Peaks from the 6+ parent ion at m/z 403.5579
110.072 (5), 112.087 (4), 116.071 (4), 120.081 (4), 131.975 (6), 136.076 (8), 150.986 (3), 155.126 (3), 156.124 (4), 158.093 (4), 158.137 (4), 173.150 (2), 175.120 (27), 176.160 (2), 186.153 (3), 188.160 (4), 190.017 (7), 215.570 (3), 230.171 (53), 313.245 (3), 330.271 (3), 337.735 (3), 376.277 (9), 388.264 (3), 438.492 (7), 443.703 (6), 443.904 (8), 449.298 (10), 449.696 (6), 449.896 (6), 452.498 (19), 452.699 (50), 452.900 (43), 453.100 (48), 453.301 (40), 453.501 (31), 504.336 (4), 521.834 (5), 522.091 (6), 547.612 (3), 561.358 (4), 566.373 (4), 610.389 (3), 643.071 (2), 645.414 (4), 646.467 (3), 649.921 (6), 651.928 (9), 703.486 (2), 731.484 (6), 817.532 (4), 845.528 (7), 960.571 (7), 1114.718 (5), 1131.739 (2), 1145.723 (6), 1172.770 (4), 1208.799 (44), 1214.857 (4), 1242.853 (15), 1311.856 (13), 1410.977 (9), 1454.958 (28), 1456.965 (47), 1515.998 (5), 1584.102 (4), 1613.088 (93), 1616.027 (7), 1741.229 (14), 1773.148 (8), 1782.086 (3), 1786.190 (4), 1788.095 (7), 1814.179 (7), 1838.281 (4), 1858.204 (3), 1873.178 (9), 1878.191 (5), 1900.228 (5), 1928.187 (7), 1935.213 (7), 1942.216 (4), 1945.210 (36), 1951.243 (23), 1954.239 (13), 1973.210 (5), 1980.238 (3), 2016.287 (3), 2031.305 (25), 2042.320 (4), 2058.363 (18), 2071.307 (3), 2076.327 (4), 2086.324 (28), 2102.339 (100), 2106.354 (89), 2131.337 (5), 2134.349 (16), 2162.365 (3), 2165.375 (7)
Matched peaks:
y1 +K[TMT6plex] 376.28
y3 +PH 610.39
y6 +GHR 960.57
b2^2 +[TMT6plex]-SK[TMT6plex] 337.74
b3 +G 731.48
b4 +N 845.53
a2 646.47
a3 703.49
a4 817.53
Imm-H 110.07
Imm-R-NH3 112.09
Imm-F 120.08
Imm-Y 136.08
cleaved tag 230.17
Likeliest peptide: [TMT6plex]-SK[TMT6plex]GNYDEGFGHRPHK[TMT6plex]
Probability: 0.90
PTMs: a TMT 6/10/11-plex tag on the N-terminus, a TMT 6/10/11-plex tag on K2 and a TMT 6/10/11-plex tag on K15
Backbone bonds with an ion: 6 of 14
Source protein: LIM domain and actin-binding protein 1 (LIMA1, Q9UHB6)
Position in protein: 448-462
Species: Homo sapiens
Precursor neutral mass: 2415.304 Da
Order not fixed by the main ion series: S1-K2, Y5-F9, G10-R12, P13-H14

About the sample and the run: The biological material was derived from Homo sapiens. The sample: strain: iPSC line with NKX2-1 GFP and SFTPC tdTomato reporters; material: iPSC-derived alveolar epithelial type 2 cells; genotype: doxycycline-inducible KRAS G12D in AAVS1; extract: whole proteome; tmt mix: doxycycline vs vehicle. Digestion: trypsin. Run on Q Exactive HF-X. Fragment m/z values are singly charged equivalents where a charge could be assigned, and as recorded otherwise.